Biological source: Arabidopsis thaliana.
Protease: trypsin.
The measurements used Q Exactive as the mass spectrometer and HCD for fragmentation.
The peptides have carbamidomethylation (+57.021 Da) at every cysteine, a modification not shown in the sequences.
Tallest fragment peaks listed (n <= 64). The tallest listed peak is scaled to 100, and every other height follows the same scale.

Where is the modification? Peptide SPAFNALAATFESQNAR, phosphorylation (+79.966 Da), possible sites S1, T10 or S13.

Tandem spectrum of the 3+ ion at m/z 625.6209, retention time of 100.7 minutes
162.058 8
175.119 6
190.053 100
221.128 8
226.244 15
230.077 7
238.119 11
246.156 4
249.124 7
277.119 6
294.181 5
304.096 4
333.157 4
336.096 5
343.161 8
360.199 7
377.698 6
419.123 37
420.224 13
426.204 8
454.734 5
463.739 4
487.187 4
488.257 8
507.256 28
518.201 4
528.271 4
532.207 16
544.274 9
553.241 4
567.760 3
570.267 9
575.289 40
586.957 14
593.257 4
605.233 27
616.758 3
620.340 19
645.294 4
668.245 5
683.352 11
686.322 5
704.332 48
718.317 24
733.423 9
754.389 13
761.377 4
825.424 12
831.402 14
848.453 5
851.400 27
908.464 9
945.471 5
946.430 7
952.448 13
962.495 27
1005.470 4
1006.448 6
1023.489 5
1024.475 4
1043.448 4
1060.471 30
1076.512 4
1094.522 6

The modification must be on S1, not on T10, to fit y(8) at 952.448, y(9) at 1023.489 and y(10) at 1094.522. Localization to S1 is in line with y(5) at 575.289, y(6) at 704.332 and y(7) at 851.400; localization to S13 is not. The modification resides on S1; written in full, S(ph)PAFNALAATFESQNAR.

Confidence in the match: almost certain, 99%
Assigned peaks:
175.119	y(1)
238.119	b(3)-H3PO4
246.156	y(2)
333.157	AFN internal
336.096	b(3)
360.199	y(3)
426.204	y(7)(2+)
488.257	y(4)
570.267	b(6)-H3PO4
575.289	y(5)
668.245	b(6)
683.352	b(7)-H3PO4
686.322	y(6)-H2O
704.332	y(6)
754.389	b(8)-H3PO4
761.377	y(14)-H2O(2+)
825.424	b(9)-H3PO4
851.400	y(7)
952.448	y(8)
1005.470	y(9)-H2O
1006.448	b(10)-H2O
1023.489	y(9)
1076.512	y(10)-H2O
1094.522	y(10)